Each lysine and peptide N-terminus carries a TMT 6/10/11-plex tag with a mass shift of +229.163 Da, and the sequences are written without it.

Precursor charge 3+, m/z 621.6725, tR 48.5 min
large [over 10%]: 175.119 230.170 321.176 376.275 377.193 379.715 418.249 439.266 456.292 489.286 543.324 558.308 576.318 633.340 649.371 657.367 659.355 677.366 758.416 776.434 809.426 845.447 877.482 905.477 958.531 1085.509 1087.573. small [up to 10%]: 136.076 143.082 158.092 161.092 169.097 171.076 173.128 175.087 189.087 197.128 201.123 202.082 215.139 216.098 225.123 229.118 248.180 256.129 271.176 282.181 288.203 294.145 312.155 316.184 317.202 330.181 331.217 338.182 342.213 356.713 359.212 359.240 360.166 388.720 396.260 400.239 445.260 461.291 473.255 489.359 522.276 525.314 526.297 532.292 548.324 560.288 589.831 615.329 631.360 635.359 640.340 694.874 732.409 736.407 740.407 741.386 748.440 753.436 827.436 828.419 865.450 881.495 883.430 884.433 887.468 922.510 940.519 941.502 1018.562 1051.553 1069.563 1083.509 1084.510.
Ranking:
  STASTVEISTNSPALR, probability 0.99
Molecular formula: C75[13C]4H136N21[15N]O29
Error: +0.5 ppm
Bonds covered: 15 of 15
Measured neutral mass: 1861.996 Da
Peak annotations: 158.092 -> y1-NH3 | 161.092 -> internal-ST-CO | 169.097 -> internal-PA | 171.076 -> internal-ST-H2O | 173.128 -> internal-TV-CO | 175.119 -> y1 | 189.087 -> internal-ST | 201.123 -> internal-TV | 202.082 -> internal-NS | 216.098 -> internal-TN | 229.118 -> internal-VE | 230.170 -> whole tag | 256.129 -> internal-SPA | 271.176 -> y2-NH3 | 282.181 -> internal-PAL | 288.203 -> y2 | 317.202 -> b1 | 342.213 -> y3-NH3 | 359.240 -> y3 | 379.715 -> y7++ | 400.239 -> b2-H2O | 418.249 -> b2 | 439.266 -> y4-NH3 | 456.292 -> y4 | 461.291 -> a3 | 489.286 -> b3 | 525.314 -> y5-H2O | 526.297 -> y5-NH3 | 543.324 -> y5 | 548.324 -> a4 | 558.308 -> b4-H2O | 576.318 -> b4 | 640.340 -> y6-NH3 | 649.371 -> a5 | 657.367 -> y6 | 659.355 -> b5-H2O | 677.366 -> b5 | 740.407 -> y7-H2O | 741.386 -> y7-NH3 | 748.440 -> a6 | 758.416 -> y7 | 776.434 -> b6 | 827.436 -> y8-H2O | 828.419 -> y8-NH3 | 845.447 -> y8 | 877.482 -> a7 | 887.468 -> b7-H2O | 905.477 -> b7 | 940.519 -> y9-H2O | 941.502 -> y9-NH3 | 958.531 -> y9 | 1018.562 -> b8 | 1069.563 -> y10-H2O | 1087.573 -> y10

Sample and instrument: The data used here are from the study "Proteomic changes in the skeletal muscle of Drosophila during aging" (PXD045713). Source organism: Drosophila melanogaster. Recorded for this sample: run type: fraction series; strain: w1118; material: thorax (skeletal muscle), male; mixed conditions: age 1 week and 8 weeks; fraction: 10. The enzyme used for digestion was trypsin. Which instrument and fragmentation? Orbitrap Fusion and HCD.